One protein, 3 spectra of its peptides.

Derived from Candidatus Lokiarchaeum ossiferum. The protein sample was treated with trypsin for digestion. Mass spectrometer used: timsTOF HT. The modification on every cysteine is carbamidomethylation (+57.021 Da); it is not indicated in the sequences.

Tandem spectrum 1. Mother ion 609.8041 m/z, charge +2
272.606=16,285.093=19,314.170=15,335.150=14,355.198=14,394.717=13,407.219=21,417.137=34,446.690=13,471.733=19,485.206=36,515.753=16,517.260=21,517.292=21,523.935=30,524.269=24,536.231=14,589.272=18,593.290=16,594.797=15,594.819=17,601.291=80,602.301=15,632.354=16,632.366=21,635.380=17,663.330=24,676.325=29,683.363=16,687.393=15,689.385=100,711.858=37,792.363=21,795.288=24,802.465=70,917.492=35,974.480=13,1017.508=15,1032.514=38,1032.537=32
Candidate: WDDIGGLESVK (confidence 0.99)
Fragment matches: 417.137: b3; 601.291: prec-NH3^2; 632.366: y6; 689.385: y7; 802.465: y8; 917.492: y9; 1032.514: y10

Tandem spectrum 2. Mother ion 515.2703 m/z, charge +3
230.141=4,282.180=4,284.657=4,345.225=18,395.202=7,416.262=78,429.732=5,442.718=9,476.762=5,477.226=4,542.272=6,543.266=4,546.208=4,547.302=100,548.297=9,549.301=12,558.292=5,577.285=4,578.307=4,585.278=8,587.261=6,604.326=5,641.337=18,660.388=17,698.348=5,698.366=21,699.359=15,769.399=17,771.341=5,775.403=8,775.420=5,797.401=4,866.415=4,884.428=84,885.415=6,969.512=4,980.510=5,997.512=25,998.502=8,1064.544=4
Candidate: LSHGFVGADLMAVAR (confidence 0.99)
Fragment matches: 345.225: y3; 395.202: b4; 416.262: y4; 442.718: b9^2; 542.272: b5; 547.302: y5; 641.337: b6; 660.388: y6; 698.366: b7; 769.399: b8; 775.420: y7; 866.415: b9-H2O; 884.428: b9; 969.512: a10; 997.512: b10

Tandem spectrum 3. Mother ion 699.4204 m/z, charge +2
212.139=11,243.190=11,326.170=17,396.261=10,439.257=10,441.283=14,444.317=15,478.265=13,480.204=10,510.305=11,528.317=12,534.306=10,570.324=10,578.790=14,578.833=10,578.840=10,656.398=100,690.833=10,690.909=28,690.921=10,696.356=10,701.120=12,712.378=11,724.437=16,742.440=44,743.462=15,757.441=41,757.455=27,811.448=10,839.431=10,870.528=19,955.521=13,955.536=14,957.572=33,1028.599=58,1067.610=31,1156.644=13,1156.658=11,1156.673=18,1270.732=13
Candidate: KIQASLTPDLIAK (confidence 0.99)
Fragment matches: 326.170: internal-PDL; 439.257: internal-PDLI; 441.283: b4; 444.317: y4; 510.305: b5-H2O; 528.317: b5; 534.306: b10^2; 570.324: y11-NH3^2; 578.833: y11^2; 656.398: y6; 690.909: prec-NH3^2; 724.437: b7-H2O; 742.440: b7; 757.441: y7; 870.528: y8; 957.572: y9; 1028.599: y10; 1067.610: b10; 1156.658: y11

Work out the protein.
VCP-like ATPase (NEF87_005018, A0ABY6HYW3).

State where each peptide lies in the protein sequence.
LSHGFVGADLMAVAR (408-422), WDDIGGLESVK (481-491), KIQASLTPDLIAK (729-741).

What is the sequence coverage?
5%, that is 39 of 767 residues.